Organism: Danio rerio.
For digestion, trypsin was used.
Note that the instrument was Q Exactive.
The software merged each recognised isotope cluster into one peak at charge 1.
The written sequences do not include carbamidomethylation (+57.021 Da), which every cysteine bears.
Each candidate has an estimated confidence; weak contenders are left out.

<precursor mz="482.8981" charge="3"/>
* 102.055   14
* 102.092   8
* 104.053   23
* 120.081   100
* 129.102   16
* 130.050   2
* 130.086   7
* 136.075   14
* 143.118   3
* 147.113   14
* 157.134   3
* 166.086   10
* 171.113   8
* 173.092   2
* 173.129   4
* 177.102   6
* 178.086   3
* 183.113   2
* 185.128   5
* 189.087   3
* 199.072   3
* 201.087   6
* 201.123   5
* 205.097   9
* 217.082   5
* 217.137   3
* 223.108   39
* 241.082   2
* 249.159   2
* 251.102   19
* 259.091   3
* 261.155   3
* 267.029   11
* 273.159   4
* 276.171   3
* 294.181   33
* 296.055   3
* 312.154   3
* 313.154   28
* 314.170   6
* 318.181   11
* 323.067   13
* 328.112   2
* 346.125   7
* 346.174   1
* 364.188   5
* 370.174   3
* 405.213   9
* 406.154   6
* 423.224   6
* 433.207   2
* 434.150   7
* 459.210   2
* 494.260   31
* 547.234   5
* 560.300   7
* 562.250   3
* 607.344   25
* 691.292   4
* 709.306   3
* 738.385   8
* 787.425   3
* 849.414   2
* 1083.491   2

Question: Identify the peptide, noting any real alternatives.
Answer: SYLSEEMLAEFK
Chance of being right: 0.99

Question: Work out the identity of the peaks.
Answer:
m/z 147.113: y1
m/z 294.181: y2
m/z 423.224: y3
m/z 494.260: y4
m/z 607.344: y5
m/z 738.385: y6
m/z 251.102: b2
m/z 364.188: b3
m/z 709.306: b6
m/z 129.102: y1-18
m/z 130.086: y1-17
m/z 276.171: y2-18
m/z 405.213: y3-18
m/z 849.414: y7-18
m/z 346.174: b3-18
m/z 433.207: b4-18
m/z 562.250: b5-18
m/z 691.292: b6-18
m/z 223.108: a2
m/z 157.134: int LA-28
m/z 173.092: int AE-28
m/z 173.129: int LS-28
m/z 183.113: int LS-18
m/z 185.128: int LA
m/z 189.087: int SE-28
m/z 199.072: int SE-18
m/z 201.087: int AE
m/z 201.123: int LS
m/z 217.082: int SE
m/z 241.082: int EE-18
m/z 259.091: int EE
m/z 314.170: int LAE
m/z 328.112: int SEE-18
m/z 346.125: int SEE
m/z 459.210: int LSEE
m/z 102.055: imm(E)
m/z 104.053: imm(M)
m/z 120.081: imm(F)
m/z 136.075: imm(Y)

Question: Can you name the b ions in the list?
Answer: b2, b3 and b6.

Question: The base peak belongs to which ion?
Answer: The signal at m/z 120.081 is annotated imm(F): the immonium ion of phenylalanine.

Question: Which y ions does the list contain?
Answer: y1, y2, y3, y4, y5 and y6.

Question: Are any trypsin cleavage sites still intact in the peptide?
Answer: Count: 0.